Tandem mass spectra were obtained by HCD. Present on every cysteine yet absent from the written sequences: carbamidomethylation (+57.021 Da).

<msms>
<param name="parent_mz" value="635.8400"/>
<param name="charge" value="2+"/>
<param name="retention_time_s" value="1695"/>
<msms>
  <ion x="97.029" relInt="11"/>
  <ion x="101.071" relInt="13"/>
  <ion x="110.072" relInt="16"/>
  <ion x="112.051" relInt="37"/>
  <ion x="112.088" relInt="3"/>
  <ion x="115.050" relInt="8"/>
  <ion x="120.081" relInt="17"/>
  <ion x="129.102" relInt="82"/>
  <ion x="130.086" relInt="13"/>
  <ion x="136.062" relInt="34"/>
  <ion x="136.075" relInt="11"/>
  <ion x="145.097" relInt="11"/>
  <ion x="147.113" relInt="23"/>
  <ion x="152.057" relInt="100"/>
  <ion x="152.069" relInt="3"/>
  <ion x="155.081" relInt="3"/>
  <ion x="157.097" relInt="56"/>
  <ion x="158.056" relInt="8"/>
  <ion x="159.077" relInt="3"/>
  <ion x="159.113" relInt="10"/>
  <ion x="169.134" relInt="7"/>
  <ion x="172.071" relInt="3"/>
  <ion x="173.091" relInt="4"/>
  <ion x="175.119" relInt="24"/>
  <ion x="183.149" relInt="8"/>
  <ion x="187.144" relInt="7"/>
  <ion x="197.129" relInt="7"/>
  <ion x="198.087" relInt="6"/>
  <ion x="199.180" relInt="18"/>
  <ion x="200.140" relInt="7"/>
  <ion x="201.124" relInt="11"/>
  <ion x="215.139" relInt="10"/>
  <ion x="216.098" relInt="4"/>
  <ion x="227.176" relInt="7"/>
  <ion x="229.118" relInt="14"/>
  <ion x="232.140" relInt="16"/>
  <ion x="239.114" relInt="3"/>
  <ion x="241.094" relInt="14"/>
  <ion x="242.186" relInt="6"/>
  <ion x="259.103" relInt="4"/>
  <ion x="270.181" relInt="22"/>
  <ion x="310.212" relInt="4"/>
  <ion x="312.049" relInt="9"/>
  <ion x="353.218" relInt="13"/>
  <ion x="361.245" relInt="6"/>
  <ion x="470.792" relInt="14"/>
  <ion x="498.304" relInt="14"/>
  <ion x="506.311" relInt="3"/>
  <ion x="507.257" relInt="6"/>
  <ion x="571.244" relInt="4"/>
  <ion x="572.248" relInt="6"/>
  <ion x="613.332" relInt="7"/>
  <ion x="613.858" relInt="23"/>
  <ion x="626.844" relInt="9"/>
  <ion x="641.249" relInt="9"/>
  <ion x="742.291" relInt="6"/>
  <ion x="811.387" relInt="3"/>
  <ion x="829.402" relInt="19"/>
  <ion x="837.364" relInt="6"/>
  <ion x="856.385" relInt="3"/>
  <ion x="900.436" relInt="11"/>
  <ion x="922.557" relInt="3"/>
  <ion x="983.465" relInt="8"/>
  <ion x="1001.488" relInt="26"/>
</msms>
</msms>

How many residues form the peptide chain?
The peptide has 11 residues.

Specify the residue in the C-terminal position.
Lysine, symbol K.

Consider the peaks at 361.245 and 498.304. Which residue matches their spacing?
The peaks are 137.059 apart, matching histidine (H) with residue mass 137.059.

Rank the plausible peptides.
[+43.0058]-LITASEDHTLK [fairly high]

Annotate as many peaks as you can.
110.072 immonium H; 129.102 a1; 130.086 y1-17; 147.113 y1; 157.097 b1; 242.186 a2; 270.181 b2; 353.218 b3-18; 361.245 y3; 498.304 y4; 613.332 y5; 811.387 y7-18; 829.402 y7; 900.436 y8; 983.465 y9-18; 1001.488 y9

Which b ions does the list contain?
b1 and b2.

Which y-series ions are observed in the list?
y1, y3, y4, y5, y7, y8 and y9.